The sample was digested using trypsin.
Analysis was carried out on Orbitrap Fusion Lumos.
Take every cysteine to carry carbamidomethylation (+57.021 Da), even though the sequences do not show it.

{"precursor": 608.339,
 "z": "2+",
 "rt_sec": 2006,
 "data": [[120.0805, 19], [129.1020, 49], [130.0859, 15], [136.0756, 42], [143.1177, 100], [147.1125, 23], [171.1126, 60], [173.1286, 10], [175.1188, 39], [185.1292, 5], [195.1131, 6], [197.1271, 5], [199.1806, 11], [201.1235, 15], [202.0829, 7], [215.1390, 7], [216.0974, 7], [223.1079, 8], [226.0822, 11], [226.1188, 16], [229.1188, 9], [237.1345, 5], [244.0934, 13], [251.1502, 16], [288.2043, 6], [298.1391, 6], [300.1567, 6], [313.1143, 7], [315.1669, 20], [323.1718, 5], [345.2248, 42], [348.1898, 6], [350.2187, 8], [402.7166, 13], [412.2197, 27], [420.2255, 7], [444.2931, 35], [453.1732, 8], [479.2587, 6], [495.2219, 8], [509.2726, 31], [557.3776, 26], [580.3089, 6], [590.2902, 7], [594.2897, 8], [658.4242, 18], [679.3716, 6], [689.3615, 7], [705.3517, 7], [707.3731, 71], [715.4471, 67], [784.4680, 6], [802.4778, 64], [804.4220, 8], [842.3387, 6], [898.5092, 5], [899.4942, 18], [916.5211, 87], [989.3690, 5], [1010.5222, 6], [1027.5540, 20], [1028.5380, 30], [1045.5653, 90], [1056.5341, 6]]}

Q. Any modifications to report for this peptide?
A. None to report.

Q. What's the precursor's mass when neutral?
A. 1214.663 Da, the result of (m/z minus 1.00728) times 2.

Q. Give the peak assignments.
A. 143.1177: a2 | 171.1126: b2 | 175.1188: y1 | 197.1271: internal TI-H2O | 201.1235: internal VE-CO | 202.0829: internal NS | 215.1390: internal TI | 216.0974: internal EN-CO | 226.0822: internal EN-H2O | 229.1188: internal VE | 244.0934: internal EN | 288.2043: y2 | 300.1567: b3 | 345.2248: y3 | 444.2931: y4 | 557.3776: y5 | 658.4242: y6 | 715.4471: y7 | 784.4680: y8-H2O | 802.4778: y8 | 898.5092: y9-H2O | 899.4942: y9-NH3 | 916.5211: y9 | 1027.5540: y10-H2O | 1028.5380: y10-NH3 | 1045.5653: y10

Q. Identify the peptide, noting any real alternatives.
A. {"AVENSGTIVGIR": "99%"}

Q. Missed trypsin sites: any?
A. There are none.

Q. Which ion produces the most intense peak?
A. m/z 143.1177 = a2; the first 2 residues (AV), charge 1+, minus CO.

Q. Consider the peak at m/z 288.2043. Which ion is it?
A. m/z 288.2043 represents y2, namely the last 2 residues (IR), charge 1+.

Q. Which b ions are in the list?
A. b2 and b3.